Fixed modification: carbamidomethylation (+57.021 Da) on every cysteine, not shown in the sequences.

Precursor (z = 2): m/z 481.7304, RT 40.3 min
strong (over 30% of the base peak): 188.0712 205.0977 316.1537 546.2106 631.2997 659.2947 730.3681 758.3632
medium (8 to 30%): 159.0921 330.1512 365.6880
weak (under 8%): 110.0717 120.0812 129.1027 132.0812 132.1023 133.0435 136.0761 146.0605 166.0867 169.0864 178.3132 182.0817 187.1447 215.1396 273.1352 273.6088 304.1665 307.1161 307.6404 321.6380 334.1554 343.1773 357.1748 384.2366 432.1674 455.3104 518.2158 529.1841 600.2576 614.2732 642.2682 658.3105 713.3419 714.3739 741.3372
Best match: CDRNLVW [0.98]
PTMs: only the fixed ones; Formula: C41H63N13O12S; Backbone bonds with an ion: 4 of 6; Protein: Collagen alpha-1(VI) chain (COL6A1, P12109); Residues: 80-86; Species: Homo sapiens; Order taken from the database: C1-R3
Peak identities:
| m/z | ion |
|---|---|
| 133.0435 | a1 |
| 159.0921 | imm. W |
| 205.0977 | y1 |
| 273.6088 | b4++ |
| 304.1665 | y2 |
| 321.6380 | b5-NH3++ |
| 330.1512 | b5++ |
| 384.2366 | int(RNL) |
| 432.1674 | b3 |
| 518.2158 | a4 |
| 529.1841 | b4-NH3 |
| 546.2106 | b4 |
| 631.2997 | a5 |
| 642.2682 | b5-NH3 |
| 659.2947 | b5 |
| 730.3681 | a6 |
| 741.3372 | b6-NH3 |
| 758.3632 | b6 |

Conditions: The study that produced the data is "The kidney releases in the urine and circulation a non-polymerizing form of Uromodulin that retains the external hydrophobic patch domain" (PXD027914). The origin of the sample is Homo sapiens. Sample details: method: Orbitrap Fusion Lumos, chymotrypsin digest, EThcD. Enzymatic digestion was performed using chymotrypsin. Fragmentation was done with HCD.